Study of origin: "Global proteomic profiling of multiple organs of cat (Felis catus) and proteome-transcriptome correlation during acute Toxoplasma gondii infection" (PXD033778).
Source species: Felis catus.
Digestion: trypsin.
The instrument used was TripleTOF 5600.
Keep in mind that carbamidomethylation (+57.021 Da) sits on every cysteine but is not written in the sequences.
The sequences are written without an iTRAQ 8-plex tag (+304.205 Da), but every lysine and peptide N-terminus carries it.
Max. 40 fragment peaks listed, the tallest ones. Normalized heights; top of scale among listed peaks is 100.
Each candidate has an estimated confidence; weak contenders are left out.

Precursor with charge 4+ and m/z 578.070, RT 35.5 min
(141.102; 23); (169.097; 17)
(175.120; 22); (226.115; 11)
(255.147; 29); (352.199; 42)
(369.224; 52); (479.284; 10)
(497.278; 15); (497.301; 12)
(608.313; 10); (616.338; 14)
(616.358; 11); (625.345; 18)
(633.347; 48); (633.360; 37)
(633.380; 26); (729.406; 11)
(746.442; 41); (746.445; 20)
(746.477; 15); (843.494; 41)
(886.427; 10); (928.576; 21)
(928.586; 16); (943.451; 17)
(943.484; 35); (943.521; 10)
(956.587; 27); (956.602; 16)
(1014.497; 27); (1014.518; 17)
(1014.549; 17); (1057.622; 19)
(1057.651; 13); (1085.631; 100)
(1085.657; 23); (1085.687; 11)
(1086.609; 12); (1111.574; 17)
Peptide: RGDLPLEIPAGGGFQQPPR (99%)
Modified residues: only the fixed ones
Elemental formula: C96[13C]7H165N30[15N]O29
Monoisotopic mass: 2308.2595 Da
Cleavages seen: 12 of 18
Protein match: Myosin IF (MYO1F, A0ABI7ZIB5)
Residues: 963-981
Precursor neutral mass: 2308.251 Da
What each peak is:
141.102 int(PA-CO)
169.097 int(PA)
175.120 y1
255.147 y2-NH3
352.199 y3-NH3
369.224 y3
497.278 y4
608.313 y5-NH3
616.338 b3-NH3
625.345 y5
633.360 b3
729.406 b4-NH3
746.445 b4
843.494 b5
928.586 a6
943.484 y9
956.587 b6
1014.518 y10
1085.631 b7
1111.574 y11